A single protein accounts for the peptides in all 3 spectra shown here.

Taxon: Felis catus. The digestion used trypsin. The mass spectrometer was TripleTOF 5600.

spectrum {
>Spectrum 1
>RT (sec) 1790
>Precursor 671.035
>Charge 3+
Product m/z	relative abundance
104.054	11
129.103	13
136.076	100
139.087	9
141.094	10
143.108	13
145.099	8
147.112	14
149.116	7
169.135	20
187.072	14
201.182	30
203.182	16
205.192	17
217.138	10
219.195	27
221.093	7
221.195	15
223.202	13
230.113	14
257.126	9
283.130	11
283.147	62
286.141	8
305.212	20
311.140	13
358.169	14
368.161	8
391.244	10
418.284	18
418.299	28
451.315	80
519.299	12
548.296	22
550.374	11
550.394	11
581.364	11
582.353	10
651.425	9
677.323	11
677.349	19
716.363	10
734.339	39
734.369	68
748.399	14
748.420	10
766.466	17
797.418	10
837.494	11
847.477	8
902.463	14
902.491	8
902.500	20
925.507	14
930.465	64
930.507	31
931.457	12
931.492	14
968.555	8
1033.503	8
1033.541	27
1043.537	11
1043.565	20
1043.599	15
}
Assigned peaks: y1 451.315, y2 550.394, y3 651.425, y4 766.466, y5 837.494, y6 968.555, b3 548.296, b4 677.349, b5 734.369, b7 930.465, b8 1043.565, b5-H2O 716.363, a7 902.491, immonium M 104.054, intact tag 305.212
Putative peptide: [+304.2054]-GGEEGPVLMADTVK[+304.2054] (confident)

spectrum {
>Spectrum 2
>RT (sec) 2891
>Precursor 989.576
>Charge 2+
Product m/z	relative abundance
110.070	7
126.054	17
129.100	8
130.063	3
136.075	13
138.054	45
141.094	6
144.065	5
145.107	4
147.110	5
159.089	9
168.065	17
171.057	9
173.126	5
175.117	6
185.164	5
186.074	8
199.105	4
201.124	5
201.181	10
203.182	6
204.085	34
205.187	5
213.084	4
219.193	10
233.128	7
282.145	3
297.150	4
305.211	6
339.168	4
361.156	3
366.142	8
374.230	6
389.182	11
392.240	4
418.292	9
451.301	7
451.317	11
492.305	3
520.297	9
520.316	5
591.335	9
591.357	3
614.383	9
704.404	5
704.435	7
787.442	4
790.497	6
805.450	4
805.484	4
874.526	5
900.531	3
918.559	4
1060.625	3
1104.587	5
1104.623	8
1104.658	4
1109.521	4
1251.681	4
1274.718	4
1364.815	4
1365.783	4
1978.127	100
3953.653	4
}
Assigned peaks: y1 451.317, y2 614.383, y4 874.526, y8 1274.718, b1 392.240, b3 520.297, b4 591.335, b5 704.435, b6 805.484, b7 918.559, b9 1104.623, b10 1251.681, b7-H2O 900.531, a3 492.305, prec 1978.127, immonium Y 136.075, intact tag 305.211
Putative peptide: [+304.2054]-SGAALTLADFIYK[+304.2054] (confident)

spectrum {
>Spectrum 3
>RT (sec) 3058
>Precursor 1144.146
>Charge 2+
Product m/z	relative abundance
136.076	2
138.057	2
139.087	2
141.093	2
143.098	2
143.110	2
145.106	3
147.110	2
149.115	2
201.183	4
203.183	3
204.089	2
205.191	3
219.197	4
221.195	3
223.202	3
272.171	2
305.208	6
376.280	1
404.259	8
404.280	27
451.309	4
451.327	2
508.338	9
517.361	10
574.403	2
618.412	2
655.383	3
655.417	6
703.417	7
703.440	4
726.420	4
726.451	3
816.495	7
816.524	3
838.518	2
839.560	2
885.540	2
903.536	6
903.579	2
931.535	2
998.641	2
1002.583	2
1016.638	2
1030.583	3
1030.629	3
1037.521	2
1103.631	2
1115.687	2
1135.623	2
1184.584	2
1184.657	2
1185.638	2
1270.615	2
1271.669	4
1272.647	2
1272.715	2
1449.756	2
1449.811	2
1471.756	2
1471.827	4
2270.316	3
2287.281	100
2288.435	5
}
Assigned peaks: y1 451.327, y2 508.338, y3 655.417, y4 726.451, y8 1184.657, y9 1271.669, y11 1471.827, b1 404.280, b2 517.361, b4 703.440, b5 816.524, b6 903.536, b7 1016.638, b6-H2O 885.540, b7-H2O 998.641, a1 376.280, prec-NH3^2 1135.623
Putative peptide: [+304.2054]-VLGELSLSSEELAFGK[+304.2054] (confident)

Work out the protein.
Unconventional myosin-Ia (MYO1A, A0ABI7Y613).

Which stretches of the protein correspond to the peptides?
VLGELSLSSEELAFGK (767-782), SGAALTLADFIYK (876-888), GGEEGPVLMADTVK (994-1007).

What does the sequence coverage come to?
4% coverage, from 43 of 1149 residues.